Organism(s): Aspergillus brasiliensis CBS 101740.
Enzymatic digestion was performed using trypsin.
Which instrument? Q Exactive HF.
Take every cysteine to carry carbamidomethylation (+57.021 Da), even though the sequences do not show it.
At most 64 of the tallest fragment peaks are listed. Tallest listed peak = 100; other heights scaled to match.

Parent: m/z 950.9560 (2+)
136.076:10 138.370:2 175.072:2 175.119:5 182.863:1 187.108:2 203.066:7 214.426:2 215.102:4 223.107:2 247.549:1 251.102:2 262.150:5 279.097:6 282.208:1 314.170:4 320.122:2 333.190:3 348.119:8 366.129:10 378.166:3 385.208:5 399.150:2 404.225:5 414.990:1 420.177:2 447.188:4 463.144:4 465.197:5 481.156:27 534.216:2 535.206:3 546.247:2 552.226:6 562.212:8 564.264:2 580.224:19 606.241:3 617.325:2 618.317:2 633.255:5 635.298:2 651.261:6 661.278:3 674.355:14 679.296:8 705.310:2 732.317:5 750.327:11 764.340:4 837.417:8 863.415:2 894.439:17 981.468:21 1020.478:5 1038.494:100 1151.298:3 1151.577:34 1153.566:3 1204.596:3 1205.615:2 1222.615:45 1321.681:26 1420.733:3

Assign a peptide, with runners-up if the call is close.
DSYDVVAIGSGYGGGVAASR
How sure: 99%

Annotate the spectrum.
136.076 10 Imm-Y
138.370 2 ?
175.072 2 a2
175.119 5 y1
182.863 1 ?
187.108 2 internal-DV-CO
203.066 7 b2
214.426 2 ?
215.102 4 internal-DV
223.107 2 internal-SY-CO
247.549 1 ?
251.102 2 internal-SY
262.150 5 y2
279.097 6 internal-YD
282.208 1 ?
314.170 4 internal-DVV
320.122 2 ?
333.190 3 y3
348.119 8 b3-H2O
366.129 10 b3
378.166 3 internal-YDV
385.208 5 internal-DVVA
399.150 2 ?
404.225 5 y4
414.990 1 ?
420.177 2 ?
447.188 4 ?
463.144 4 b4-H2O
465.197 5 internal-SYDV
481.156 27 b4
534.216 2 ?
535.206 3 ?
546.247 2 ?
552.226 6 a5
562.212 8 b5-H2O
564.264 2 ?
580.224 19 b5
606.241 3 ?
617.325 2 ?
618.317 2 ?
633.255 5 ?
635.298 2 ?
651.261 6 ?
661.278 3 b6-H2O
674.355 14 y8
679.296 8 b6
705.310 2 ?
732.317 5 b7-H2O
750.327 11 b7
764.340 4 ?
837.417 8 y9
863.415 2 b8
894.439 17 y10
981.468 21 y11
1020.478 5 y12-H2O
1038.494 100 y12
1151.298 3 ?
1151.577 34 y13
1153.566 3 ?
1204.596 3 y14-H2O
1205.615 2 ?
1222.615 45 y14
1321.681 26 y15
1420.733 3 ?

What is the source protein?
Cholesterol oxidase (ASPBRDRAFT_204420, A0A1L9URA2), residues 115 to 134.

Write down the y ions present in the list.
y1, y2, y3, y4, y8, y9, y10, y11, y12, y13, y14 and y15.